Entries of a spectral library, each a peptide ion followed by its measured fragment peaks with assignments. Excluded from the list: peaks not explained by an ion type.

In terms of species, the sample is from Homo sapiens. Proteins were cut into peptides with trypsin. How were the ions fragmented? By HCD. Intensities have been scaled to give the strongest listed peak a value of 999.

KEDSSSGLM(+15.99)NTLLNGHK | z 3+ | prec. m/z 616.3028
• 129.102 511 <y1-H2O>
• 147.113 151 <y1>
• 240.134 88 <b2-H2O>
• 341.193 187 <y3>
• 373.170 92 <b3>
• 402.690 90 <b8++>
• 455.235 419 <y4>
• 490.270 80 <y9-CH4SO++>
• 522.267 190 <y9++>
• 568.320 935 <y5>
• 574.748 92 <b11-H2O++>
• 583.750 219 <b11++>
• 610.298 257 <parent-H2O+++>
• 610.625 382 <parent-NH3+++>
• 681.403 790 <y6>
• 691.288 809 <b7>
• 782.450 278 <y7>
• 804.370 999 <b8>
• 879.474 230 <y8-NH3>
• 896.493 691 <y8>
• 951.407 254 <b9>
• 1043.524 93 <y9>
P(correct): 99%

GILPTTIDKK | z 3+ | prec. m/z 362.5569
• 129.103 295 <y1-H2O>
• 130.086 71 <y1-NH3>
• 143.118 999 <a2>
• 147.113 102 <y1>
• 171.113 315 <b2>
• 199.108 52 <int PT>
• 244.129 62 <int DK>
• 275.207 427 <y2>
• 390.234 76 <y3>
• 392.729 49 <y7-H2O++>
• 401.737 552 <y7++>
• 458.277 61 <y8++>
• 528.268 204 <int PTTID>
• 604.371 213 <y5>
• 705.411 297 <y6>
• 802.464 72 <y7>
P(correct): 99%